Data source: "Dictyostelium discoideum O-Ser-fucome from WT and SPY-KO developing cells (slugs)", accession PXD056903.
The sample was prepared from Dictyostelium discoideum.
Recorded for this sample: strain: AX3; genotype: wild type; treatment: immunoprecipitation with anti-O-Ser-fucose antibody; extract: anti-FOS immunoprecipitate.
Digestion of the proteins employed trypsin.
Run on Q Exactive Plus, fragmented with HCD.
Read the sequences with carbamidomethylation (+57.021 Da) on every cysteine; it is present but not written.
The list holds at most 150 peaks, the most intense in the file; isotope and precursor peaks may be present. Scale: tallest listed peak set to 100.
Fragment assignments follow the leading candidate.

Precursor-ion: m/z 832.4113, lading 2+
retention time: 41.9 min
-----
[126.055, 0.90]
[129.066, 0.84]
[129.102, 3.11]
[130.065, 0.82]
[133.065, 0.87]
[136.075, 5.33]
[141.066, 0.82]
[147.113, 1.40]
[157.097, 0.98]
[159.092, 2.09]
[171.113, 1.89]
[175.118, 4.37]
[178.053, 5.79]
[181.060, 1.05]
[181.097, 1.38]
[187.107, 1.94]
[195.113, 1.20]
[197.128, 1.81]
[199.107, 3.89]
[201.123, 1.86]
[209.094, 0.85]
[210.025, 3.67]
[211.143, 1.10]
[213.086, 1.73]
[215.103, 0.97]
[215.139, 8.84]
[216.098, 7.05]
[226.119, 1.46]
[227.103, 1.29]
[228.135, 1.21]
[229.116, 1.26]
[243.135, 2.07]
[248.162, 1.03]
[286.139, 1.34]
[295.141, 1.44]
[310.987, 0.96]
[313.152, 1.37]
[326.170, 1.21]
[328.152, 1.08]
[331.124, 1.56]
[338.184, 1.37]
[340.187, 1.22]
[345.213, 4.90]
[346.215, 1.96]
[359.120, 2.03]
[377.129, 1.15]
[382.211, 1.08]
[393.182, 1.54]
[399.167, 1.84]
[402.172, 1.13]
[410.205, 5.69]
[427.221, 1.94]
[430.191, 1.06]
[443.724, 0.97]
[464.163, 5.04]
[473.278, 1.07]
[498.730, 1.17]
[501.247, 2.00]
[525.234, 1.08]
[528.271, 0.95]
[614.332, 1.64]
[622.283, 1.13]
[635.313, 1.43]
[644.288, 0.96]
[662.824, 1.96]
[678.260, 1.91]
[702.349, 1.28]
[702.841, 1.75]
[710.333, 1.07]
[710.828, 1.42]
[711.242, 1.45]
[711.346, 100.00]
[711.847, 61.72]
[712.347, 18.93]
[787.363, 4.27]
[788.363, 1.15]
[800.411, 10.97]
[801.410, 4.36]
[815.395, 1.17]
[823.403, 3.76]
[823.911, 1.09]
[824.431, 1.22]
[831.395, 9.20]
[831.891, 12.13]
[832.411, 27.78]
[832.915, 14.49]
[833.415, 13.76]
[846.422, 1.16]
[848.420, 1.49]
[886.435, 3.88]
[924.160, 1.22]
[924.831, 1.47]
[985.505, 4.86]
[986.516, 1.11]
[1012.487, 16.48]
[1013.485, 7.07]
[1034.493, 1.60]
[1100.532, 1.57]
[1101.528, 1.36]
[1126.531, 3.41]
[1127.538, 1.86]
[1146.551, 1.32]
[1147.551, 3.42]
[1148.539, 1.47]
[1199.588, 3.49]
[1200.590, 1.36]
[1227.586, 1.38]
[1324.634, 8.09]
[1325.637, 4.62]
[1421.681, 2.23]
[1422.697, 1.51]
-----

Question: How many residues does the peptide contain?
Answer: Number of residues: 13.

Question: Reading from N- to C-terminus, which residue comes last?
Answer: Arginine, R.

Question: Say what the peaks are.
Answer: 136.075 = imm(Y), 159.092 = imm(W), 171.113 = int. PT-CO, 175.118 = y(1)+, 181.097 = int. PT-H2O, 195.113 = int. PP, 199.107 = int. PT, 211.143 = int. LP, 213.086 = int. PD, 215.139 = a(2)+, 216.098 = int. TN, 243.135 = b(2)+, 295.141 = int. PTN-H2O, 313.152 = int. PTN, 338.184 = y(2)+, 340.187 = b(3)+, 399.167 = int. PDW, 410.205 = int. PPTN, 501.247 = y(3)+, 525.234 = int. PTNPD, 614.332 = y(4)+, 622.283 = int. PPTNPD, 635.313 = b(6)-NH3+, 662.824 = y(10)++, 702.349 = y(11)-H2O++, 702.841 = y(11)-NH3++, 711.346 = y(11)++, 711.847 = y(11)++ 13C, 712.347 = y(11)++ 13C2, 800.411 = y(5)+, 801.410 = y(5)+ 13C, 823.403 = prec-H2O++, 823.911 = prec-H2O++ 13C, 832.411 = prec++, 832.915 = prec++ 13C, 833.415 = prec++ 13C2, 1012.487 = y(7)+, 1013.485 = y(7)+ 13C, 1126.531 = y(8)+, 1127.538 = y(8)+ 13C, 1146.551 = b(10)-NH3+, 1227.586 = y(9)+, 1324.634 = y(10)+, 1325.637 = y(10)+ 13C, 1421.681 = y(11)+

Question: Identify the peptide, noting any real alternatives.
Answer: ELPPTNPDWIYYR [0.99]

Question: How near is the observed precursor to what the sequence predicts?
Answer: The deviation from the calculated m/z of 832.4094 is +2.3 ppm.

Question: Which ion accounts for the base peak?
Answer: The ion y(11)++ gives the peak at m/z 711.346; it corresponds to the last 11 residues (PPTNPDWIYYR), charge 2+.

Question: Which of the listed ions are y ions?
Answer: y1, y2, y3, y4, y5, y7, y8, y9, y10 and y11.